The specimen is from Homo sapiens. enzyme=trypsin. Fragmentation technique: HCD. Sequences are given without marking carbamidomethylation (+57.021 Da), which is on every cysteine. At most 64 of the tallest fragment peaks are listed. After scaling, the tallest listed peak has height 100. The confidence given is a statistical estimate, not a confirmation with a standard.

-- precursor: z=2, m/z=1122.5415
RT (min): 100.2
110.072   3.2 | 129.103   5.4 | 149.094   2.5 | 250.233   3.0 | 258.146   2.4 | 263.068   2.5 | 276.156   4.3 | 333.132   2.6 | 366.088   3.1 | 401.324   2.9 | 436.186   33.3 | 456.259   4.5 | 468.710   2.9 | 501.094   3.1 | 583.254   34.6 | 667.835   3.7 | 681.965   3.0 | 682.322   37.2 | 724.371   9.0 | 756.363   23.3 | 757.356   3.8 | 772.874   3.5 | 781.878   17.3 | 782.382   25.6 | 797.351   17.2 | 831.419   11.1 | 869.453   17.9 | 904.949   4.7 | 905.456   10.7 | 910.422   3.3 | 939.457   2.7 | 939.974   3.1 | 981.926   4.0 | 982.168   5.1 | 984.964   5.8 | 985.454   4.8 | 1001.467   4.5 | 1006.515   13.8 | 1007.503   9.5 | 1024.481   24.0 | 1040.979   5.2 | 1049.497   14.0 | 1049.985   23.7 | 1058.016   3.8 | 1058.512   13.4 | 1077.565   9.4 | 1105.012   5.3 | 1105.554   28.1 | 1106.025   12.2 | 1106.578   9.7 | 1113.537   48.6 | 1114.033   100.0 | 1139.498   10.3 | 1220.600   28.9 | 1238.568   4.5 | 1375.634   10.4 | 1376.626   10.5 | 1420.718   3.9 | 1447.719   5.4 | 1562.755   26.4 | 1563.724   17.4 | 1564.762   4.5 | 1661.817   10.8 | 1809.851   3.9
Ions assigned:
110.072  imm(H)
129.103  y1-H2O
258.146  y2-H2O
276.156  y2
436.186  y3
456.259  b4
583.254  y4
667.835  b12^2
682.322  y5
724.371  b13^2
756.363  b7
772.874  b14-H2O^2
781.878  b14^2
782.382  b14^2 M+1
797.351  y6
831.419  b15^2
869.453  b8
904.949  b16^2
910.422  y7
984.964  b17^2
1001.467  y17^2
1006.515  b9
1024.481  y8
1040.979  b18-NH3^2
1049.497  b18^2
1058.016  y18^2
1105.554  b10
1113.537  p-H2O^2
1114.033  p-NH3^2
1139.498  y9
1220.600  b11
1238.568  y10
1375.634  y11
1376.626  y11 M+1
1447.719  b13
1562.755  b14
1661.817  b15
Peptide call: ELGRNGEIHVDNIDVFCEK - very high
Chemical formula: C95H150N28O33S
Precursor error: +1.9 ppm
Backbone bonds with an ion: 15 of 18
Protein match: Probable imidazolonepropionase (AMDHD1, Q96NU7)
Location: 217-235
Neutral mass: 2243.068 Da
Order not shown by the fragments: G3-R4, N5-E7